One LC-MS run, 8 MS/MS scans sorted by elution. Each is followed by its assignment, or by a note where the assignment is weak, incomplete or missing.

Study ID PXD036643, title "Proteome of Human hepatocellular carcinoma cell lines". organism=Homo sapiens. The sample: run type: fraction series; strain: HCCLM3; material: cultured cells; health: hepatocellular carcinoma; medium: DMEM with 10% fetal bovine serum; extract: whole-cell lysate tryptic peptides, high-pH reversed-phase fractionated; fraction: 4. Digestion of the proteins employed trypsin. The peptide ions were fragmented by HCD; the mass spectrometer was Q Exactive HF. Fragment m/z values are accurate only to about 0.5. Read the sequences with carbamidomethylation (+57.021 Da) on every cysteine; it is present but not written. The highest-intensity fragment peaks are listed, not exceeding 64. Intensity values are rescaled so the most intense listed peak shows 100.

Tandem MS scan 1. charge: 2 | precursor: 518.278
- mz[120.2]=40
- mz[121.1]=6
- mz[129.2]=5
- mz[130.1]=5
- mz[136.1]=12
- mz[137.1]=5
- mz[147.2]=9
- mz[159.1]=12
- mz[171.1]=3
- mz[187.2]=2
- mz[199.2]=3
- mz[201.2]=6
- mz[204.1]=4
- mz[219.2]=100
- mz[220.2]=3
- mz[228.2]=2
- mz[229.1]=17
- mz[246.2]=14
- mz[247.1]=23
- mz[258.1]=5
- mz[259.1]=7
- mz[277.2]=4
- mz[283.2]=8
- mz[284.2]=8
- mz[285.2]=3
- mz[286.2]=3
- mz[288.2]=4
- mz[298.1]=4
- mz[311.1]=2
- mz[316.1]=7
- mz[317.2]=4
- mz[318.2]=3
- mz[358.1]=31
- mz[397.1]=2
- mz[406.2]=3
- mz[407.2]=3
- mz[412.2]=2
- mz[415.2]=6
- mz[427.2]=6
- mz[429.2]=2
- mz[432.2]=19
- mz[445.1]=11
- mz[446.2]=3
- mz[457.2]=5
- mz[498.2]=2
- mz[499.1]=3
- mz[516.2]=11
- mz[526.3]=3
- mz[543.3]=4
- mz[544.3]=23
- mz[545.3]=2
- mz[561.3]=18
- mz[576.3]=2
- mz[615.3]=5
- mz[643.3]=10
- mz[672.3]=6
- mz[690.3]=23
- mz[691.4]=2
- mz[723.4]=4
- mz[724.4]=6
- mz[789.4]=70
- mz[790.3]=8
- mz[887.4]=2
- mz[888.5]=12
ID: FVVEEWVK
Assignment confidence: 0.99
Next best: n/a
Intensity explained: 58%; Protein match: Coatomer subunit beta' (COPB2, P35606); Position in protein: 805-812
Fragment matches:
y1	147.2
y2	246.2
y3	432.2
y4	561.3
y5	690.3
y6	789.4
y7	888.5
b2	247.1
y1-H2O	129.2
y2-H2O	228.2
y3-NH3	415.2
y4-H2O	543.3
y4-NH3	544.3
y5-H2O	672.3
b4-H2O	457.2
a2	219.2
b2-H2O or y2-NH3	229.1
Imm-W	159.1
y4-NH3 isotope	545.3
y5 isotope	691.4

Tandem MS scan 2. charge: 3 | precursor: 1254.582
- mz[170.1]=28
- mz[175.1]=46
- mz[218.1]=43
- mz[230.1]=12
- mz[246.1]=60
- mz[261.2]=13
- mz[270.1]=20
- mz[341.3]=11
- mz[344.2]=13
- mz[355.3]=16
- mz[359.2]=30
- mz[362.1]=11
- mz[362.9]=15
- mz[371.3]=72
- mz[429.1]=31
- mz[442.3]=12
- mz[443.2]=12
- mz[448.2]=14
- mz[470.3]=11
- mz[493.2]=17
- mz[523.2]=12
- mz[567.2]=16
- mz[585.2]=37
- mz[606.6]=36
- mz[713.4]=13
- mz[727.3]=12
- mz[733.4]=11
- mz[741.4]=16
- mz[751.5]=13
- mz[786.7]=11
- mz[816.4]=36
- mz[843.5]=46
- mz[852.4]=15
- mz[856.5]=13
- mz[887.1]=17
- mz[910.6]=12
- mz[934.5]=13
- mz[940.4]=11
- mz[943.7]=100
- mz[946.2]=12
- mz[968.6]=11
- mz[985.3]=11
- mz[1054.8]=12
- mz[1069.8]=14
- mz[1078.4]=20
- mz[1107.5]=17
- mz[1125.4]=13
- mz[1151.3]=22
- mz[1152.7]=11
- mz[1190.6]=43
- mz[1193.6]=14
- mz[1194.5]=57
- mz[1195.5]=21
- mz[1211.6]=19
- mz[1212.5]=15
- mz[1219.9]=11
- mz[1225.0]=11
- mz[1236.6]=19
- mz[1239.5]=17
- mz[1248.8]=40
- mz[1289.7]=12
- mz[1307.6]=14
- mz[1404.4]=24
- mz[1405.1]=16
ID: NMITQYWPDRETAPGDISPYTIPEEDRHCIR as its M+1 isotope
Assignment confidence: 0.98
Next best: n/a
Intensity explained: 60%; Protein match: Importin-7 (IPO7, O95373); Position in protein: 62-92
Fragment matches:
y1	175.1
y3	448.2
y4	585.2
y5	741.4
y5++	371.3
y6	856.5
y6++	429.1
y7	985.3
y7++	493.2
y9	1211.6
y9++	606.6
y13++	843.5
y14++	887.1
y15++	943.7
b2	246.1
b3	359.2
b6	751.5
b14++	852.4
y2-H2O	270.1
y9-H2O	1193.6
y9-NH3	1194.5
y10-NH3	1307.6
y15-H2O++	934.5
b3-H2O	341.3
b4-H2O	442.3
b4-NH3	443.2
b6-H2O	733.4
a2	218.1
y9-NH3 isotope	1195.5
y9 isotope	1212.5

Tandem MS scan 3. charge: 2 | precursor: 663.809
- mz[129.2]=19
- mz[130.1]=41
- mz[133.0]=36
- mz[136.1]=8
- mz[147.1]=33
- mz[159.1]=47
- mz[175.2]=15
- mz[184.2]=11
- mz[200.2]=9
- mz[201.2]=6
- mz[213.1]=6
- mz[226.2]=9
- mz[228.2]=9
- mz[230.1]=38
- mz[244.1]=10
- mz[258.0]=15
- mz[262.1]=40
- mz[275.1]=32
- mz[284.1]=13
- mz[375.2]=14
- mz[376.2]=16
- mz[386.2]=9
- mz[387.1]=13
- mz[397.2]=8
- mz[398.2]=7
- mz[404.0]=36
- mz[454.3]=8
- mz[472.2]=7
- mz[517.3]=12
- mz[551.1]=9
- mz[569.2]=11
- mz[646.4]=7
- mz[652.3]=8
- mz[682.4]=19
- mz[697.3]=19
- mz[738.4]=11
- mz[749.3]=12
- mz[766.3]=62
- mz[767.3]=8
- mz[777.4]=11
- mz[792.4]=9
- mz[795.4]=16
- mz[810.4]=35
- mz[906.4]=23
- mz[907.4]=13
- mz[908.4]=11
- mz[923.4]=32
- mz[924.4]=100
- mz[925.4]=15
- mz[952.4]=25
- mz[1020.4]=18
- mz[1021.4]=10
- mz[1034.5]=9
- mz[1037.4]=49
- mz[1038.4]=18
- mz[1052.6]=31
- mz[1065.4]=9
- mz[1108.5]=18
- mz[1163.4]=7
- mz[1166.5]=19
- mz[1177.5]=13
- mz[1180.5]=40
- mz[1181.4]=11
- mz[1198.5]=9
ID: unidentified

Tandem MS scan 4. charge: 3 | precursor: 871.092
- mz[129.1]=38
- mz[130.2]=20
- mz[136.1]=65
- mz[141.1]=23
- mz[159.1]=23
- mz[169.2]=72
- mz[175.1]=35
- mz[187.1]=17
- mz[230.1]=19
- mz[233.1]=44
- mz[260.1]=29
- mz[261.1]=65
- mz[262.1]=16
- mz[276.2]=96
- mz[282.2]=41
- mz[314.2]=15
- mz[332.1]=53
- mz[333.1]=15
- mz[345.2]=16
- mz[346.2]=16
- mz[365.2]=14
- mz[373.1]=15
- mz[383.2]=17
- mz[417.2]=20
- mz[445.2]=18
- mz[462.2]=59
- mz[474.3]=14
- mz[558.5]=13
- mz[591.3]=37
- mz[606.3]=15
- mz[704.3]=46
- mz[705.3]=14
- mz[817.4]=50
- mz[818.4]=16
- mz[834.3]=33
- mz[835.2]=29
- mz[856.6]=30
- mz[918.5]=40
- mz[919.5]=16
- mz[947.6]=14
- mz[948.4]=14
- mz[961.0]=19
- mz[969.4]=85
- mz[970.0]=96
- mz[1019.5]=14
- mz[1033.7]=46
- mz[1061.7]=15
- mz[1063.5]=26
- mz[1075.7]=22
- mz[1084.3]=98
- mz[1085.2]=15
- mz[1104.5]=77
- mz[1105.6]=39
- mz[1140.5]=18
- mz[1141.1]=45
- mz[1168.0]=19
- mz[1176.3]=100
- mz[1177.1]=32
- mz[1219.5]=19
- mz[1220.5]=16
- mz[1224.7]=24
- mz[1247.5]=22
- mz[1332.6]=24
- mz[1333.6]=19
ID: YPALTKPENQDIDWTLLEGETR with a sodium ion in place of a proton (+21.982 Da); the site is not settled
Assignment confidence: 0.90
Next best: n/a
Protein match: Plastin-3 (PLS3, P13797); Position in protein: 377-398
Fragment matches:
y1	175.1
y2	276.2
y4	462.2
y5	591.3
y6	704.3
y7	817.4
y8	918.5
y9	1104.5
y10	1219.5
y11	1332.6
y14++	856.6
y16++	969.4
y17++	1033.7
y18++	1084.3
y19++	1140.5
y20++	1176.3
y21++	1224.7
b2	261.1
b3	332.1
b4	445.2
b18++	1075.7
b3-H2O	314.2
a2	233.1
a4	417.2
Imm-Y	136.1
Imm-W	159.1
y6 isotope	705.3
y7 isotope	818.4
y8 isotope	919.5
y9 isotope	1105.6
y10 isotope	1220.5
y11 isotope	1333.6

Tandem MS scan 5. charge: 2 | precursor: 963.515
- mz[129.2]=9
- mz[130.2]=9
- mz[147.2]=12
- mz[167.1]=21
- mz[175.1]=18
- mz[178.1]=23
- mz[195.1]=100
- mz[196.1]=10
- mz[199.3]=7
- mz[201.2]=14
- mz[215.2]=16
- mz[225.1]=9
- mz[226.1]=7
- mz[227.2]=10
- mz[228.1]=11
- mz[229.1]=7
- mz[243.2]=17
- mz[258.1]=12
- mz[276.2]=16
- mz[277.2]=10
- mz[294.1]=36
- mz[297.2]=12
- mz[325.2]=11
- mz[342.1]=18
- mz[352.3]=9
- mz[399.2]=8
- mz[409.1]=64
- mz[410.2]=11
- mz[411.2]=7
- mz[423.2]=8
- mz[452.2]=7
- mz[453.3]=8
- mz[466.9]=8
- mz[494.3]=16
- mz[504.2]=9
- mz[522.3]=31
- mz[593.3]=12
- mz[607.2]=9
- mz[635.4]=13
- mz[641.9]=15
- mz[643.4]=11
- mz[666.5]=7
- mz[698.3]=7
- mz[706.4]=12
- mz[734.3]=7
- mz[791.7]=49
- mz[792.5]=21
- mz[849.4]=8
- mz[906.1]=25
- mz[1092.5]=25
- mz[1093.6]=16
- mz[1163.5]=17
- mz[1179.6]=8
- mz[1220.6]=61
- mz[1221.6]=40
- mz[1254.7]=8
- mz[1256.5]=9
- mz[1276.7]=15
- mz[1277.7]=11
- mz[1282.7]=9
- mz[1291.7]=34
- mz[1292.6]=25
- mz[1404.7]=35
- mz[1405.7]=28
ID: GHVDILAPTVQELAALEK with a sodium ion in place of a proton (+21.982 Da) (unlocalised)
Assignment confidence: 0.90
Next best: n/a
Protein match: ATP-dependent RNA helicase DDX1 (DDX1, Q92499); Position in protein: 703-720
Fragment matches:
y1	147.2
y11	1220.6
y12	1291.7
y13	1404.7
b2	195.1
b3	294.1
b4	409.1
b5	522.3
b6	635.4
b7	706.4
b12	1282.7
b12++	641.9
b13++	698.3
y2-H2O	258.1
b5-H2O	504.2
a2	167.1
a12	1254.7
y2 or b3-H2O	276.2
b4 isotope	410.2
y11 isotope	1221.6
y12 isotope	1292.6
y13 isotope	1405.7

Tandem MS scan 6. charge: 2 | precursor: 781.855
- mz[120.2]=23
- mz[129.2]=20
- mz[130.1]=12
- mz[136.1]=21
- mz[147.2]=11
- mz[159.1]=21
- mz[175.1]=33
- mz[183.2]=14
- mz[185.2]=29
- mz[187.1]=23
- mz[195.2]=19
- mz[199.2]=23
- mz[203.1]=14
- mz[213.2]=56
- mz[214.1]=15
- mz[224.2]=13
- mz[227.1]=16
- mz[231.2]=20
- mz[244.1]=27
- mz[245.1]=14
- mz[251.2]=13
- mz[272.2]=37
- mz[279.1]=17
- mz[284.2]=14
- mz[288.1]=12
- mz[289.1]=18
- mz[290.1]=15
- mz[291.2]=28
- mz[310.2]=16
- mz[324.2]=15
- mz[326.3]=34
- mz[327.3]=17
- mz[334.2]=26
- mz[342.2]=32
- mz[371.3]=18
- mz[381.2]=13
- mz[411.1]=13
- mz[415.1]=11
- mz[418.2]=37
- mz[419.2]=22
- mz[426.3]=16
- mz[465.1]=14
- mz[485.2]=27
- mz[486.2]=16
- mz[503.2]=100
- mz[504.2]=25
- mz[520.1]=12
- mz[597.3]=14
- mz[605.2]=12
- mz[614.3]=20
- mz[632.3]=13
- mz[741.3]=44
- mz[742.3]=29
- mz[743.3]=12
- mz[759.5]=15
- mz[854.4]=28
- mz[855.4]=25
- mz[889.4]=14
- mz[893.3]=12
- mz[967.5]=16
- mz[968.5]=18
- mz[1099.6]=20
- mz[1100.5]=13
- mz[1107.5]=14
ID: N[+0.9840]AFMMLIHADQDR
Assignment confidence: 0.95
Next best: n/a
Intensity explained: 24%; Protein match: Coatomer subunit beta (COPB1, P53618); Position in protein: 192-204
Fragment matches:
y1	175.1
y3	418.2
y6	741.3
y6++	371.3
y7	854.4
y8	967.5
b2	187.1
b3	334.2
b4	465.1
y2-H2O	272.2
a2	159.1
Imm-F	120.2

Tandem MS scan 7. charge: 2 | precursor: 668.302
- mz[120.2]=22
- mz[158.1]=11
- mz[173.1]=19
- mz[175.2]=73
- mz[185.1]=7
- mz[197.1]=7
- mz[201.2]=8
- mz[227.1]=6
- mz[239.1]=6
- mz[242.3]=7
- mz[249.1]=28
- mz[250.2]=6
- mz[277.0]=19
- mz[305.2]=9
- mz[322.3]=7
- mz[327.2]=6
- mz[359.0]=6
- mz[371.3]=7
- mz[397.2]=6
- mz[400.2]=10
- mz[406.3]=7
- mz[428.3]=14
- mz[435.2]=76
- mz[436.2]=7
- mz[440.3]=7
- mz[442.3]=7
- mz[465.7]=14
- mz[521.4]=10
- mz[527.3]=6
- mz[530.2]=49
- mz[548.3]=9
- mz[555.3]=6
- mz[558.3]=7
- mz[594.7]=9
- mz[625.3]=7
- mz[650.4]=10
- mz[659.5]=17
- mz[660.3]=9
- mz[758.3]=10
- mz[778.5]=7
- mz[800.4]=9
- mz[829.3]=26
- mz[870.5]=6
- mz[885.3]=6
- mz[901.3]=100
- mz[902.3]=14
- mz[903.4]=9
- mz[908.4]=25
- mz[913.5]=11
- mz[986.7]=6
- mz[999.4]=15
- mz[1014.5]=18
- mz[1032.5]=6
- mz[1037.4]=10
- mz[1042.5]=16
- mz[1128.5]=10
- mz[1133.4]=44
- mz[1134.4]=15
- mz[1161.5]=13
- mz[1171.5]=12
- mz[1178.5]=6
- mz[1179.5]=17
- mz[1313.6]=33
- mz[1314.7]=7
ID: FEELNMDLFR, carrying a sodium ion in place of a proton (+21.982 Da) at an undetermined site
Assignment confidence: 0.90
Next best: n/a
Protein match: Endoplasmic reticulum chaperone BiP (HSPA5, P11021); Position in protein: 327-336
Fragment matches:
y1	175.2
y2	322.3
y3	435.2
y7	908.4
y8++	530.2
y9++	594.7
b2	277.0
b3	428.3
b7	901.3
b8	1014.5
b9	1161.5
y1-NH3	158.1
y2-NH3	305.2
y6-NH3	778.5
y8-NH3	1042.5
y8-H2O++	521.4
y9-NH3	1171.5
a2	249.1
a3	400.2
a6	758.3
a9	1133.4
precursor-H2O++	659.5
y3 isotope	436.2
b7 isotope	902.3

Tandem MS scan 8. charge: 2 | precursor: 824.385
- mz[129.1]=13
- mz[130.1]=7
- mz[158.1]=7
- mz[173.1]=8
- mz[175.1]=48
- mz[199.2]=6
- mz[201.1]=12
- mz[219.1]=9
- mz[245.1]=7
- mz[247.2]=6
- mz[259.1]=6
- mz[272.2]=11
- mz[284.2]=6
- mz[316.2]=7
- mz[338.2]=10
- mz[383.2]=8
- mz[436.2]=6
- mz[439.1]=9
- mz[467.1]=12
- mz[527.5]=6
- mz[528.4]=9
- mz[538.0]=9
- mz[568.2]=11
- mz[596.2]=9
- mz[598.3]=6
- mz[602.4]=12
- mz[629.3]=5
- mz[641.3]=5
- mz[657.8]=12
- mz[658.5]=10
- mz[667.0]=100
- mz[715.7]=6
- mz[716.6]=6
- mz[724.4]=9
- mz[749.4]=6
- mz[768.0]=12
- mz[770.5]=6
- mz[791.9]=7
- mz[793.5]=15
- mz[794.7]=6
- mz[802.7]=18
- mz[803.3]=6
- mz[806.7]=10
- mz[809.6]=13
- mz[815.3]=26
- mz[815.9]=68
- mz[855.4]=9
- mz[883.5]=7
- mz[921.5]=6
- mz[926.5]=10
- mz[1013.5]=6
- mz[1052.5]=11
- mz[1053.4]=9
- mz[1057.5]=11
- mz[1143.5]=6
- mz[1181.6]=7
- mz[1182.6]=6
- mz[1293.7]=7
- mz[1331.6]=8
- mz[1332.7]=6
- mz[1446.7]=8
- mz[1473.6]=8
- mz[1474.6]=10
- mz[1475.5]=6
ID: not identified